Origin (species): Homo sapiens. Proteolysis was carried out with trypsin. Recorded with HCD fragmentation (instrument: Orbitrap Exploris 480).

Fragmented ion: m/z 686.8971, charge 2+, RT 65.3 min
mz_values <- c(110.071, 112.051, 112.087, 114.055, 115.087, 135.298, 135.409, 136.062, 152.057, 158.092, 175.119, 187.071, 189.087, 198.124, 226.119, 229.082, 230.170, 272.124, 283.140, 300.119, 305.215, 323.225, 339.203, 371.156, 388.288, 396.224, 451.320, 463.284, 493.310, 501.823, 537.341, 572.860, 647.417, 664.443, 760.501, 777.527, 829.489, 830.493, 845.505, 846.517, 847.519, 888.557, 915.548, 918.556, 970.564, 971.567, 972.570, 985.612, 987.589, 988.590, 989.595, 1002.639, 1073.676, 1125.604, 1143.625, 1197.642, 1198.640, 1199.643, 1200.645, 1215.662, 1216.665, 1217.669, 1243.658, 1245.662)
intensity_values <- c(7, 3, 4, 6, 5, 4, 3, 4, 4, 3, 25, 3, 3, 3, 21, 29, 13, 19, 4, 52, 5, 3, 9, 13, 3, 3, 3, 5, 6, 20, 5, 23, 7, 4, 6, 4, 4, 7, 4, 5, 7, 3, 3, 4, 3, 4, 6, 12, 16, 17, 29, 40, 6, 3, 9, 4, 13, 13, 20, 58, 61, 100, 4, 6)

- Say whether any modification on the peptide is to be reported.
  Yes. On the peptide: acetylation on the N-terminus and a TMTpro tag on K9.

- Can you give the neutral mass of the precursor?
  Mass (neutral) 1371.780 Da, computed as (m/z − 1.00728) × 2.

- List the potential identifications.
  - (ac)-ADAAPQLGK(tmtpro)R (high, 99%)

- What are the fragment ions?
  112.087 = R-17 immonium | 114.055 = b(1) | 158.092 = y(1)-17 | 175.119 = y(1) | 229.082 = b(2) | 272.124 = a(3) | 300.119 = b(3) | 305.215 = tag ion | 339.203 = internal PQL | 371.156 = b(4) | 396.224 = internal PQLG | 493.310 = y(6)-17^2+ | 501.823 = y(6)^2+ | 537.341 = y(7)^2+ | 572.860 = y(8)^2+ | 647.417 = y(3)-17 | 664.443 = y(3) | 760.501 = y(4)-17 | 777.527 = y(4) | 888.557 = y(5)-17 | 985.612 = y(6)-17 | 1002.639 = y(6) | 1073.676 = y(7)

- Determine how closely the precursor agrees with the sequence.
  Error +0.1 ppm vs. calculated m/z 686.8970.

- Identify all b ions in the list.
  b1, b2, b3 and b4.